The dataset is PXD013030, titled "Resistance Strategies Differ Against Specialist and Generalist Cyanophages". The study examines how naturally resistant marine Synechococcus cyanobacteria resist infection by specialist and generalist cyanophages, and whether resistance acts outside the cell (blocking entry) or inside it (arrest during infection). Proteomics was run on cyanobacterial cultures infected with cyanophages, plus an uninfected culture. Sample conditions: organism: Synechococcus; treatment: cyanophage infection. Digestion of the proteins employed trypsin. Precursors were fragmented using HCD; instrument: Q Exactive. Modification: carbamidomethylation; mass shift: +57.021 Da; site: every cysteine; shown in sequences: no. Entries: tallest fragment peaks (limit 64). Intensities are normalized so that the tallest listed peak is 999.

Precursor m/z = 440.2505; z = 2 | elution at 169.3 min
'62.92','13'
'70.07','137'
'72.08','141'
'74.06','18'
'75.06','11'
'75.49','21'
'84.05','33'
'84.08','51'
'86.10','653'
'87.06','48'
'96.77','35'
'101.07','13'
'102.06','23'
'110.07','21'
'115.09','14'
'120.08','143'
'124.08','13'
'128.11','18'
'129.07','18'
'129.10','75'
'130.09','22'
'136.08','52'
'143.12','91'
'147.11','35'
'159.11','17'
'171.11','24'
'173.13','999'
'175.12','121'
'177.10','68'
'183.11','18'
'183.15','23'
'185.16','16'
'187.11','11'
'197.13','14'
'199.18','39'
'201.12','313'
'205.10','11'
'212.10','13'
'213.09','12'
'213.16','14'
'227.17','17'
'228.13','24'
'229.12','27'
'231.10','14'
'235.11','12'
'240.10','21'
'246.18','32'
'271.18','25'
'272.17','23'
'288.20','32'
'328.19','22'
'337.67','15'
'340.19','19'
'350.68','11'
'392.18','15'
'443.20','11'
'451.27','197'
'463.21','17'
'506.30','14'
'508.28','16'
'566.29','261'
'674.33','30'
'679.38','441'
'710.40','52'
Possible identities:
- SLLDYIR - 98%
Modified residues: none; Molecular formula: C40H66N10O12; Calculated monoisotopic mass: 878.4862 Da; Precursor mass error: +0.3 ppm; Share of listed intensity explained: 68%; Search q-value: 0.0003; Neutral mass: 878.486 Da
Annotation: 86.10: imm. L/I, 136.08: imm. Y, 173.13: a2, 175.12: y1, 183.11: b2-H2O, 199.18: int LL-CO, 201.12: b2, 227.17: int LL, 229.12: int LD, 271.18: y2-NH3, 288.20: y2, 340.19: y5^2+, 392.18: int LDY, 451.27: y3, 566.29: y4, 679.38: y5